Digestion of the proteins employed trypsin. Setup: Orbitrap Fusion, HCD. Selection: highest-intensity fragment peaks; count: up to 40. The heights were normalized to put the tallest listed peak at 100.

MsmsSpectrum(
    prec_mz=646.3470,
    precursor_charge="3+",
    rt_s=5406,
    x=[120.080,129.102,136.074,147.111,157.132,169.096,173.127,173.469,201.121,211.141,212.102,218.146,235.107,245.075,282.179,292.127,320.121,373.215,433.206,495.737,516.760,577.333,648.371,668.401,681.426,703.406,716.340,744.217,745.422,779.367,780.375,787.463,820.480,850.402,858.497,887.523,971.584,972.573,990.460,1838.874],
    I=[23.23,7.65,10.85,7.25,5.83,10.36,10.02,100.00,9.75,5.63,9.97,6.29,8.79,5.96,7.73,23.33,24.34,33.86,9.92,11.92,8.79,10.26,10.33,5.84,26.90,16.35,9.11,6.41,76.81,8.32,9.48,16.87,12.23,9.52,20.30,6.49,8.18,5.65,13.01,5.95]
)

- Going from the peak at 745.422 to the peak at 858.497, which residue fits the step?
  Observed 113.075, residue mass 113.084, matched to leucine or isoleucine (L/I).

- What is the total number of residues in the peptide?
  Length: 19 residues.

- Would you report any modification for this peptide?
  Yes. Present: carbamidomethylation on C4 and oxidation on M17.

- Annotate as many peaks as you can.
  y1-H2O: 129.10
immonium Y: 136.07
y1: 147.11
y2-NH3: 201.12
y2: 218.15
b2: 235.11
internal ALP: 282.18
y7++: 373.22
y5: 577.33
y6: 648.37
y7-CH4SO: 681.43
y7: 745.42
b7: 779.37
b8: 850.40
y8: 858.50
b10-H2O: 990.46

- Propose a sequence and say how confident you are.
  YAIC(cam)SALAASALPALVM(ox)AK (0.99)

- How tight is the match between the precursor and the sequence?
  Calculated m/z: 646.3460; error: +1.5 ppm.